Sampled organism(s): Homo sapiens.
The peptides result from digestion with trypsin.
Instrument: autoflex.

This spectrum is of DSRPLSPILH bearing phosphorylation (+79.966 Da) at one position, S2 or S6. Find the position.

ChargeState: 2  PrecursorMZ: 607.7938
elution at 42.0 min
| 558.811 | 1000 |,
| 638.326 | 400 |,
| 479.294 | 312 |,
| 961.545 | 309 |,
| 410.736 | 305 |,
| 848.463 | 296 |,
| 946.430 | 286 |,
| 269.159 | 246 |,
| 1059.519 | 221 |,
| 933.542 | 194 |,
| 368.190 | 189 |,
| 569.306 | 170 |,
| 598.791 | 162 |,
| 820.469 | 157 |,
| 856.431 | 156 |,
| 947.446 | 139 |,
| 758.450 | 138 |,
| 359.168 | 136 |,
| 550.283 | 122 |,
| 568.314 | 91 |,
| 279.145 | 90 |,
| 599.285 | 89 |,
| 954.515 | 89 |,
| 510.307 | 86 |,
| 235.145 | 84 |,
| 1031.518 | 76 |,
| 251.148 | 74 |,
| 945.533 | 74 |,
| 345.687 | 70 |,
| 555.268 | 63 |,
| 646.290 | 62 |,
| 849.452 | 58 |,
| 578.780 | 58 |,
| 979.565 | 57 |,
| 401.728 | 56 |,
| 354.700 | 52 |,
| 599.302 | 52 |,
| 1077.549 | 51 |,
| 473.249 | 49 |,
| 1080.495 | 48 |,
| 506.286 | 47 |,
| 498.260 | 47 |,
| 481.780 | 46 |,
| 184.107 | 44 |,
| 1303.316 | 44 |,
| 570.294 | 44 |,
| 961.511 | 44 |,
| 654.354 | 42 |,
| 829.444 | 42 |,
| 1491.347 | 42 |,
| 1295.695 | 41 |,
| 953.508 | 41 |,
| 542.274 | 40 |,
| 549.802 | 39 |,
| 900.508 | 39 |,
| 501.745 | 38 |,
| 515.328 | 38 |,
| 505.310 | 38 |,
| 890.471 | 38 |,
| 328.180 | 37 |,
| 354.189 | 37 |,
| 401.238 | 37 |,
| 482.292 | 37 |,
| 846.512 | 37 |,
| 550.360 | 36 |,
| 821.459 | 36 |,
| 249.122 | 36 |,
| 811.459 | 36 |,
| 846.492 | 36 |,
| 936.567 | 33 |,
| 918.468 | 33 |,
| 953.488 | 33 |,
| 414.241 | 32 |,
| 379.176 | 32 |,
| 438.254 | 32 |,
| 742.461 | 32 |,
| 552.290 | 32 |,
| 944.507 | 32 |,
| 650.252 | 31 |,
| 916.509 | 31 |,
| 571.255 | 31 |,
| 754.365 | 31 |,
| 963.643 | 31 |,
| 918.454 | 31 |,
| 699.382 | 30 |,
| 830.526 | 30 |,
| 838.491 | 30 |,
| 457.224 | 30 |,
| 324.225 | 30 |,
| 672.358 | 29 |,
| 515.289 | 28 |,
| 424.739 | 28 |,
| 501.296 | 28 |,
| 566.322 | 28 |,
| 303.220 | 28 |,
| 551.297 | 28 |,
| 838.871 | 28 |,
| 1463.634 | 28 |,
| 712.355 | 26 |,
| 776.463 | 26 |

It is S6, and not S2, that fits b3 at 359.168, b5 at 569.306 and y7 at 856.431. S6 is the site: DSRPLS[Phospho]PILH.

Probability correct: 0.99
Fragment ions: 269.159 -> y2; 479.294 -> y4; 646.290 -> y5; 856.431 -> y7; 550.283 -> y9++; 359.168 -> b3; 569.306 -> b5; 946.430 -> b8; 1059.519 -> b9; 251.148 -> y2-H2O; 758.450 -> y7-H3PO4; 498.260 -> y8-NH3++; 501.296 -> y9-H3PO4++; 551.297 -> b5-H2O; 638.326 -> b6-H3PO4; 368.190 -> b7-H3PO4++; 848.463 -> b8-H3PO4; 424.739 -> b8-H3PO4++; 961.545 -> b9-H3PO4; 1031.518 -> a9; 558.811 -> p-H3PO4++; 598.791 -> p-H2O++; 599.285 -> p-NH3++; 324.225 -> internal PIL